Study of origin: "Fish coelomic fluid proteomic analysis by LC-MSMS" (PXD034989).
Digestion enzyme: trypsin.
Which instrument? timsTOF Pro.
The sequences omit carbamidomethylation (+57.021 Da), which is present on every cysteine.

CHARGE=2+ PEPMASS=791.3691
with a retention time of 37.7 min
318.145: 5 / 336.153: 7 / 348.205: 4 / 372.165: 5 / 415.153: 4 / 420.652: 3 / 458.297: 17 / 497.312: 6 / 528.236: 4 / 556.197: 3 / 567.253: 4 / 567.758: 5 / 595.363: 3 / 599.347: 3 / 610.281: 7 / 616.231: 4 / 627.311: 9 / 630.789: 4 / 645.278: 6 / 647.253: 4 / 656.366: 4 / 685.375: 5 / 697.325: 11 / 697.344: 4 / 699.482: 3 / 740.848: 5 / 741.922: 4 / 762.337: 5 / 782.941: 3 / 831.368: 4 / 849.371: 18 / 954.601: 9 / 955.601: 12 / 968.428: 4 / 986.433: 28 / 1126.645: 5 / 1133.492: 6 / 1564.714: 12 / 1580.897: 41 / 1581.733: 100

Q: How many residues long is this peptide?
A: A total of 13 residues.

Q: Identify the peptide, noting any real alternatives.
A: TSFLFHSEDSHFK (almost certain)

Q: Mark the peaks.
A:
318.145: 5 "b3-H2O" / 336.153: 7 "b3" / 348.205: 4 "n/a" / 372.165: 5 "internal FHS" / 415.153: 4 "n/a" / 420.652: 3 "n/a" / 458.297: 17 "n/a" / 497.312: 6 "n/a" / 528.236: 4 "n/a" / 556.197: 3 "n/a" / 567.253: 4 "y9 2+" / 567.758: 5 "y9 2+ isotope" / 595.363: 3 "n/a" / 599.347: 3 "n/a" / 610.281: 7 "n/a" / 616.231: 4 "n/a" / 627.311: 9 "n/a" / 630.789: 4 "n/a" / 645.278: 6 "n/a" / 647.253: 4 "n/a" / 656.366: 4 "n/a" / 685.375: 5 "n/a" / 697.325: 11 "y11 2+" / 697.344: 4 "n/a" / 699.482: 3 "n/a" / 740.848: 5 "y12 2+" / 741.922: 4 "n/a" / 762.337: 5 "y6" / 782.941: 3 "n/a" / 831.368: 4 "y7-H2O" / 849.371: 18 "y7" / 954.601: 9 "n/a" / 955.601: 12 "n/a" / 968.428: 4 "y8-H2O" / 986.433: 28 "y8" / 1126.645: 5 "n/a" / 1133.492: 6 "y9" / 1564.714: 12 "n/a" / 1580.897: 41 "n/a" / 1581.733: 100 "p"

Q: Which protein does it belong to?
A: Cadherin-1 (LOC106587268, A0A1S3PUT7, Salmo salar), residues 64 to 76; number of other genes with the same peptide: 2.

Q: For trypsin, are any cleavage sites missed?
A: No missed cleavages.